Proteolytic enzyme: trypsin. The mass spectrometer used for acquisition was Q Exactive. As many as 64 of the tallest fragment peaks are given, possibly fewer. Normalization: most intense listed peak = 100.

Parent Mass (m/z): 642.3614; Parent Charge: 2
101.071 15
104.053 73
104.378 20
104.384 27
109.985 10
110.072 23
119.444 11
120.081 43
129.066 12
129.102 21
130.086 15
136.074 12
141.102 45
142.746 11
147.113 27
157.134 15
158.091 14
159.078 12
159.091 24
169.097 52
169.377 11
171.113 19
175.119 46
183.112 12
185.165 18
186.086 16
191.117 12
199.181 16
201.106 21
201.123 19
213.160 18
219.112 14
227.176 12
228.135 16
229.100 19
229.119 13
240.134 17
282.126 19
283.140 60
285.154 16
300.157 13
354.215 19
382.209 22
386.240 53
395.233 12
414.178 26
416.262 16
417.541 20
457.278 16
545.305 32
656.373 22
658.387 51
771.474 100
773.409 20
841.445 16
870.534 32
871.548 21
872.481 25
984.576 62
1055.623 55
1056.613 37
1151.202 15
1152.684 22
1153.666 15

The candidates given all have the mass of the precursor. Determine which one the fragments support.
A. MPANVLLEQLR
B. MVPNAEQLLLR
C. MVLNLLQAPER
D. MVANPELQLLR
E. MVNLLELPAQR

Choice A (MPANVLLEQLR). Matched fragment ions of the b and y series: 12 for A, 4 for B, 2 for C, 4 for D and 2 for E.

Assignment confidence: confident
Peak annotations:
| m/z | ion |
|---|---|
| 771.474 | y_6 |
| 104.053 | imm(M) |
| 984.576 | y_8 |
| 283.140 | int(PAN) |
| 1055.623 | y_9 |
| 386.240 | y_6++ |
| 169.097 | int(PA) |
| 658.387 | y_5 |
| 175.119 | y_1 |
| 141.102 | int(PA-CO) |
| 870.534 | y_7 |
| 545.305 | y_4 |
| 414.178 | b_4 |
| 1152.684 | y_10 |
| 382.209 | int(PANV) |
| 201.106 | a_2 |
| 282.126 | b_3-H2O |
| 229.100 | b_2 |
| 185.165 | int(VL-CO) |
| 213.160 | int(VL) |
| 416.262 | y_3 |
| 199.181 | int(LL-CO) |
| 186.086 | int(AN) |
| 285.154 | int(ANV) |
| 101.071 | imm(Q) |
| 158.091 | y_1-NH3 |
| 227.176 | int(LL) |